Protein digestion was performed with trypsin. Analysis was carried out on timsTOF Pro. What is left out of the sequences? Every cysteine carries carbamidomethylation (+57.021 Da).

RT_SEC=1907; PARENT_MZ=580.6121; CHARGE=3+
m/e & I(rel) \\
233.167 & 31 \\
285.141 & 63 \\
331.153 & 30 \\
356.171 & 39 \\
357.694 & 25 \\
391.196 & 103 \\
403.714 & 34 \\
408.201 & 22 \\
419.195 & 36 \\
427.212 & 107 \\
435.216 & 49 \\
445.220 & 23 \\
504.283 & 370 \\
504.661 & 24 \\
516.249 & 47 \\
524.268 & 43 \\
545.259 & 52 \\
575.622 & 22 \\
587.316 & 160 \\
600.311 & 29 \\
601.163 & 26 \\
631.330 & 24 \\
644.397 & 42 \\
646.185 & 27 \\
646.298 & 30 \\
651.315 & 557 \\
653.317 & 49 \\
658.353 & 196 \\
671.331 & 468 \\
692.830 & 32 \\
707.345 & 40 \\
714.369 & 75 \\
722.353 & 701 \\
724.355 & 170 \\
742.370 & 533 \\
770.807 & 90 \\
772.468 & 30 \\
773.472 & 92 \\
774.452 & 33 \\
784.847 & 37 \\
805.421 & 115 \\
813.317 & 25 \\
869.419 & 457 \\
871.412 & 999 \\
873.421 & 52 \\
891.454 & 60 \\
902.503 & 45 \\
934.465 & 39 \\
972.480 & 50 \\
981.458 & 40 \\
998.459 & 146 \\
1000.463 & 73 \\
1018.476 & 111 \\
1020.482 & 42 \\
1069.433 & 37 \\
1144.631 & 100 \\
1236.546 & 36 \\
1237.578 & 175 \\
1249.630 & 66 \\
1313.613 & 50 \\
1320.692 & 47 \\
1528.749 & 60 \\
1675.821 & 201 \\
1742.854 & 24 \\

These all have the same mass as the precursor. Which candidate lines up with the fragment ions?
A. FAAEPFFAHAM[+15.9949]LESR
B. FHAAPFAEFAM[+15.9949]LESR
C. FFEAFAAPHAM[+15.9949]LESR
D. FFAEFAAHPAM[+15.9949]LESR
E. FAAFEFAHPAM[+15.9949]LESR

B, sequence FHAAPFAEFAM[+15.9949]LESR. b and y ions matched: 9 for A, 18 for B, 7 for C, 7 for D and 7 for E.

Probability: 0.99
Ions assigned: b3 (356.17) | y3 (391.20) | AEFA internal (419.20) | b4 (427.21) | y7^2 (435.22) | y4 (504.28) | b5 (524.27) | b10^2 (545.26) | y5-64 (587.32) | y5 (651.32) | b6-18 (653.32) | y6-64 (658.35) | b6 (671.33) | y12^2 (692.83) | a7 (714.37) | y6 (722.35) | b7-18 (724.36) | b7 (742.37) | y7-64 (805.42) | y7 (869.42) | b8 (871.41) | y8-64 (934.47) | y8 (998.46) | b9-18 (1000.46) | b9 (1018.48) | b11 (1236.55) | y11-64 (1249.63) | y11 (1313.61) | y14-64 (1528.75)